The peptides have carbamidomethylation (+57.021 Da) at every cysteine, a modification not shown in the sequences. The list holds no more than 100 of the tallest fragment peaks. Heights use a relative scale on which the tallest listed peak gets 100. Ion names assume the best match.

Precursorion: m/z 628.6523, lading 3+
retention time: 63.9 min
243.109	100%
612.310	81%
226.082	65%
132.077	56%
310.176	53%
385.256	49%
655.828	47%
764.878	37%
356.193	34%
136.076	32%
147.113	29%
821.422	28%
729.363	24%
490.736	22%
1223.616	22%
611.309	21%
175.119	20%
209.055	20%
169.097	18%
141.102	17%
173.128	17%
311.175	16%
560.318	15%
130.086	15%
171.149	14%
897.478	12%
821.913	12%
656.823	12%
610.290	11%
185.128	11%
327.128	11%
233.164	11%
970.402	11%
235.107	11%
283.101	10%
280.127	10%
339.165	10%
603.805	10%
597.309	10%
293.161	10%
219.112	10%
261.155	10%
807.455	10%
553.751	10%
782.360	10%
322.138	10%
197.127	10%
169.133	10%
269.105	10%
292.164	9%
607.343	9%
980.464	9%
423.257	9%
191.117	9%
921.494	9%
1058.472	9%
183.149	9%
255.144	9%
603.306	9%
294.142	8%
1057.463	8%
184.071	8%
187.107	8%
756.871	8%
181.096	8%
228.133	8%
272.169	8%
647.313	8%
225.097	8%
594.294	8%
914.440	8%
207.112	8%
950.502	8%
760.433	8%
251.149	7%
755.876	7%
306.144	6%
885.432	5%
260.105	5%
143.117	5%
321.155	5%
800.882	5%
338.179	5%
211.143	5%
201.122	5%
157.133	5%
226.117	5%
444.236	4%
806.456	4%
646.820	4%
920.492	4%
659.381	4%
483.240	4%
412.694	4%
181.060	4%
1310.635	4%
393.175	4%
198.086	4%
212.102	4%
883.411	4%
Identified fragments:
130.086,y1-NH3
136.076,imm(Y)
147.113,y1
157.133,internal LA-CO
173.128,internal TV-CO
185.128,internal LA
191.117,internal AF-CO
201.122,internal TV
207.112,internal FS-CO
212.102,internal PN
219.112,internal AF
225.097,b2-H2O
226.082,b2-NH3
235.107,internal FS
243.109,b2
251.149,internal HI
292.164,y2-H2O
306.144,internal AFS
310.176,y2
327.128,internal PND
338.179,b3-H2O
339.165,b3-NH3
356.193,b3
423.257,y3
553.751,b10-H2O 2+
560.318,y4
603.306,y10-H2O 2+
603.805,y10-NH3 2+
612.310,y10 2+
646.820,y11-H2O 2+
647.313,y11-NH3 2+
655.828,y11 2+
659.381,y5
729.363,y12 2+
755.876,y13-H2O 2+
760.433,y6
764.878,y13 2+
821.422,y14 2+
1223.616,y10
1310.635,y11
Matches:
1) NQLAFSPNDHTVHIYK	99%
Mods: none; Molecular formula: C85H126N24O25; Calculated monoisotopic mass: 1882.9326 Da; Error: +1.3 ppm; Intensity explained: 55%; Precursor neutral mass: 1882.935 Da

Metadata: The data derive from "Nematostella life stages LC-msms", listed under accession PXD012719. Species sampled: Nematostella vectensis. Proteolysis was carried out with trypsin. Fragmentation was carried out by HCD, with Q Exactive as the instrument.